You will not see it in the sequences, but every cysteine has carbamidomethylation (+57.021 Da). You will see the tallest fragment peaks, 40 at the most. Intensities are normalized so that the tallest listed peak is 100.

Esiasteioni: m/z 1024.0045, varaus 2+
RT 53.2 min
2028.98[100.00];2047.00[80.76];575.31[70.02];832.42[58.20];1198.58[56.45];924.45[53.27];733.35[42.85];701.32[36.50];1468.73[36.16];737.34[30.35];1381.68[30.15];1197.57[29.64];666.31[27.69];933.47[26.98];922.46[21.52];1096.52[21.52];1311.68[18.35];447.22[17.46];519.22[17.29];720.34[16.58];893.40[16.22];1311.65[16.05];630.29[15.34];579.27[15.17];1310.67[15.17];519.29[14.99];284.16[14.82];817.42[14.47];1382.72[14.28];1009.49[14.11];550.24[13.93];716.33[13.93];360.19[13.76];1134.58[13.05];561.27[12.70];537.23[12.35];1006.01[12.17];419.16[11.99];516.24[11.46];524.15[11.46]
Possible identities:
- TVTYNSAITSSSM(+15.99)IGLNSGK (prob. 0.90)
Mods: oxidation on M13 | Mass error: +0.2 ppm | Bonds covered: 8 of 19 | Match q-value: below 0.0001 | Protein: Complement component 1, q subcomponent, A chain (c1qa, A0A673ZZC4) | Protein positions: 131-150 | Measured neutral mass: 2045.994 Da
Labelled peaks: y6 575.31, y9 922.46, y10 1009.49, y11 1096.52, y12 1197.57, y13 1310.67, y14 1381.68, y15 1468.73, b5 579.27, b6 666.31, b7 737.34, y8-H2O 817.42, b3-H2O 284.16, b4-H2O 447.22, b5-H2O 561.27, b8-H2O 832.42, b9-H2O 933.47, y13 isotope 1311.68

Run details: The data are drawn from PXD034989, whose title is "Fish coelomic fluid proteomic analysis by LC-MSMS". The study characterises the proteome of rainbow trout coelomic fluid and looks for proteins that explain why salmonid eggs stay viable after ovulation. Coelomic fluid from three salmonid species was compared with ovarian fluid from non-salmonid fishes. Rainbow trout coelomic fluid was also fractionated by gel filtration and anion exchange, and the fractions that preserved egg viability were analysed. Proteins were digested with trypsin. Which instrument? timsTOF Pro.